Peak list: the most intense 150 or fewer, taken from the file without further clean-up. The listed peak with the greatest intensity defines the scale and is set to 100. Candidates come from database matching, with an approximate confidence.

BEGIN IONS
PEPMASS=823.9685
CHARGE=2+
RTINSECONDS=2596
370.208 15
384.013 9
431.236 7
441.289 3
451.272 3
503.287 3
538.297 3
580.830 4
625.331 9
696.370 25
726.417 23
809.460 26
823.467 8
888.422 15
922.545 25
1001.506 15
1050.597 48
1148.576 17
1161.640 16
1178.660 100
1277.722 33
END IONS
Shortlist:
1. LANAVQQLLASSYLR [99%]
Modifications: none
Error: +4.4 ppm
Explained intensity: 75%
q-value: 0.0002
Precursor neutral mass: 1645.922 Da
Residues whose order the peaks leave open: L1-A4, Y13-R15
Fragment assignments:
mz,ion
370.21,b4
451.27,y3
538.30,y4
580.83,y10-H2O^2
625.33,y5
696.37,y6
809.46,y7
922.55,y8
1050.60,y9
1161.64,y10-NH3
1178.66,y10
1277.72,y11

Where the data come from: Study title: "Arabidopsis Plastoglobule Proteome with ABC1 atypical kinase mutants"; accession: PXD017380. Origin (species): Arabidopsis thaliana. The sample: strain: Col-0; time: 2.5 weeks growth; medium: soil, 16 hour photoperiod. For digestion, trypsin was used. Spectrometer: Q Exactive.